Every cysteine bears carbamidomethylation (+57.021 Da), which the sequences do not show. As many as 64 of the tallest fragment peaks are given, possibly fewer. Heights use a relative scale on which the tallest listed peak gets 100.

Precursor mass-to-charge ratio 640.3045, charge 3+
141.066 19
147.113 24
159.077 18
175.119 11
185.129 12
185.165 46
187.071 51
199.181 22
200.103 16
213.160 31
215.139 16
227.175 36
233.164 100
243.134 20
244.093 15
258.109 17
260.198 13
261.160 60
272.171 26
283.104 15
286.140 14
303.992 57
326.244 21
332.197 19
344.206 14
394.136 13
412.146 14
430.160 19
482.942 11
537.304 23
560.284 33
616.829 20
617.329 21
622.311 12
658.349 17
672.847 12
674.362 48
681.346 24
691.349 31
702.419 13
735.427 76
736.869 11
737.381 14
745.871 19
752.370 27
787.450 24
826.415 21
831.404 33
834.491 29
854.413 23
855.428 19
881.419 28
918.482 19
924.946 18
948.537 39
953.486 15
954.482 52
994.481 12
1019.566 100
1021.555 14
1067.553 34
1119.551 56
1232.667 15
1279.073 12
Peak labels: y1 at 147.113, y2 at 260.198, y4 at 537.304, y5 at 674.362, y6 at 787.450, y7 at 918.482, y9 at 1119.551, y9 2+ at 560.284, y10 2+ at 616.829, y11 2+ at 681.346, y12 2+ at 745.871, y14 2+ at 831.404, b3 at 258.109, y12-H2O 2+ at 736.869, b5-NH3 at 412.146, internal-GEG at 244.093, internal-EGNE at 430.160, y10 2+ 13C at 617.329
First choice: AGEGNEEISNMIHNYIK (secure, 99%)
Modified residues: none; Calculated monoisotopic mass: 1917.8891 Da; Mass error: +1.4 ppm; Source protein: Kinesin-like protein KIF21A (KIF21A, A0AAA9S5G5); Protein positions: 468-484; Organism: Bos taurus; Neutral mass: 1917.892 Da; Order taken from the database: A1-E3, G4-N5, S9-N10, N14-Y15
Probably co-isolated: FLANVSTVLTSK (2+, m/z 640.37): b2 at 261.160, b3 at 332.197, y7 at 735.427, y8 at 834.491, y9 at 948.537

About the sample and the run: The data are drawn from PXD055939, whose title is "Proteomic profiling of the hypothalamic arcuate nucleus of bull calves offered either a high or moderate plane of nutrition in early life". The material is from Bos taurus. Tissue homogenised with beads, protein extracted and digested with the PreOmics iST kit; peptides in 3% acetonitrile/0.1% formic acid analysed by label-free nanoLC-MS/MS on an M-Class UPLC coupled to a Q Exactive HF-X; MaxQuant/Andromeda search. Experimental condition: material: hypothalamic arcuate nucleus. The proteins had been digested by trypsin. Fragmentation | HCD.